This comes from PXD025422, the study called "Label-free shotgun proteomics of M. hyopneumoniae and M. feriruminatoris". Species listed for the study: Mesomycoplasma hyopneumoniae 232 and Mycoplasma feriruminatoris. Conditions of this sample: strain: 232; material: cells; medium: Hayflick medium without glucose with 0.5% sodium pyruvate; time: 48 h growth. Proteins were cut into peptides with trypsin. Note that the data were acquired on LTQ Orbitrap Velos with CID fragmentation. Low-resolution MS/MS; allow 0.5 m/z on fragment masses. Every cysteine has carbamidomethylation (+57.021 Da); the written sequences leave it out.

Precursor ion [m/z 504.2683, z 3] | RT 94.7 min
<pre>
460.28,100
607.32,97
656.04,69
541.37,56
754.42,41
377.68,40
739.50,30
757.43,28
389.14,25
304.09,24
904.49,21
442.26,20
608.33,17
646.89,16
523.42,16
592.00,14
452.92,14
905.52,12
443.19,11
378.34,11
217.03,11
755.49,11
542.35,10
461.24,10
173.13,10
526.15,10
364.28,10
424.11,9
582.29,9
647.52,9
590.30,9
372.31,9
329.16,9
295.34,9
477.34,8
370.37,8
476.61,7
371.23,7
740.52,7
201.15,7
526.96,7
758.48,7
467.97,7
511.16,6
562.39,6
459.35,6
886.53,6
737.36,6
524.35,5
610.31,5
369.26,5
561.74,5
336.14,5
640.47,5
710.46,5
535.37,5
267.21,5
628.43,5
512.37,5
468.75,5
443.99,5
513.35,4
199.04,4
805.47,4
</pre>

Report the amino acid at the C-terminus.
Residue: lysine (K).

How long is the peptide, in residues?
Length: 13 residues.

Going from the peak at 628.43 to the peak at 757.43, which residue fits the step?
Between the peaks lies a gap of 129.00, matching glutamate (E), for which the residue mass is 129.04.

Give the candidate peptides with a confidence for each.
1. SIQLVSEFFAQNK, probability 99%

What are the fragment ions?
389.14 is y3; 460.28 is y4; 607.32 is y5; 754.42 is y6; 377.68 is y6++; 535.37 is y9++; 592.00 is y10++; 656.04 is y11++; 201.15 is b2; 329.16 is b3; 541.37 is b5; 628.43 is b6; 757.43 is b7; 904.49 is b8; 452.92 is b8++; 590.30 is y5-NH3; 737.36 is y6-NH3; 646.89 is y11-H2O++; 523.42 is b5-H2O; 886.53 is b8-H2O; 173.13 is a2; 526.15 is b9++ or y9-H2O++; 461.24 is y4 iso1; 542.35 is b5 iso1; 608.33 is y5 iso1; 755.49 is y6 iso1; 758.48 is b7 iso1; 905.52 is b8 iso1

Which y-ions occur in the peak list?
y3, y4, y5, y6, y9, y10 and y11.

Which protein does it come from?
DJ-1/PfpI domain-containing protein (mhp127, Q601S4, Mesomycoplasma hyopneumoniae), residues 83 to 95.